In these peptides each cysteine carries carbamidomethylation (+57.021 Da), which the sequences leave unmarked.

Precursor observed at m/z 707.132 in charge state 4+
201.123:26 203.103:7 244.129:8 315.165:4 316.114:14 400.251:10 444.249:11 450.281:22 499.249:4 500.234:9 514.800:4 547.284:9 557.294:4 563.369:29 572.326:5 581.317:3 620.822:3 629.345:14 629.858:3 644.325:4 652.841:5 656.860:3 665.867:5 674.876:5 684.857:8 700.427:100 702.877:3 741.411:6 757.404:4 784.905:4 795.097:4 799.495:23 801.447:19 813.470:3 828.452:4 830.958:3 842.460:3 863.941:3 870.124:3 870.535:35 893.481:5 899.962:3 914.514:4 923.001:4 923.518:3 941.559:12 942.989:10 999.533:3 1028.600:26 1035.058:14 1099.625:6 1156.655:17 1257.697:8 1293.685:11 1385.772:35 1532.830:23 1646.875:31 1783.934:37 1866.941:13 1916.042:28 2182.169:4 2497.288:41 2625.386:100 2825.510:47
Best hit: TVKDAEIALTHNFGATGASAAVHLFRK [99%]
Modified residues: none
Elemental formula: C126H201N37O37
Intensity explained: 84%
Protein match: Acetoacetyl-CoA thiolase (NVIE_020330, A0A060HM92)
Residues: 358-384
Protein's organism: Nitrososphaera viennensis
Neutral mass: 2824.499 Da
Ion assignments:
* 2625.386 = y25
* 700.427 = y5
* 2825.510 = p
* 2497.288 = y24
* 1783.934 = y17
* 870.535 = y7
* 1385.772 = y14
* 1646.875 = y16
* 563.369 = y4
* 201.123 = b2
* 1028.600 = y9
* 799.495 = y6
* 1532.830 = y15
* 450.281 = y3
* 1156.655 = y11
* 629.345 = y12^2+
* 1035.058 = y20^2+
* 316.114 = DAE internal
* 1866.941 = b19-H2O
* 941.559 = y8
* 1293.685 = b12
* 444.249 = b4
* 942.989 = b19^2+
* 400.251 = y6^2+
* 244.129 = KD internal
* 1257.697 = y12
* 1099.625 = y10
* 644.325 = b6
* 557.294 = b16^3+
* 828.452 = b8
* 514.800 = y9^2+
* 2182.169 = y21
* 757.404 = b7
* 315.165 = KDA internal
* 784.905 = b15^2+
* 581.317 = b11-H2O^2+
* 999.533 = y19^2+
* 863.941 = b17^2+
* 923.518 = b9-H2O
* 702.877 = p-NH3^4+

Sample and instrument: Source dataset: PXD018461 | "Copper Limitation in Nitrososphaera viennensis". Material from Nitrososphaera viennensis EN76 was analysed. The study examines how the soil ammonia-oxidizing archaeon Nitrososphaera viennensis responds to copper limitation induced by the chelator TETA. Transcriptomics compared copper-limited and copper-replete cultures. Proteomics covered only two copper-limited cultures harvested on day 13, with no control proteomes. Conditions of this sample: strain: EN76; material: cells; treatment: copper limitation (TETA chelator); time: 13 days; extract: TRIzol protein extract. Proteins were cut into peptides with trypsin. The instrument was Q Exactive Plus. Multiply charged fragments may be listed at their singly charged m/z, since the data were charge-deconvoluted.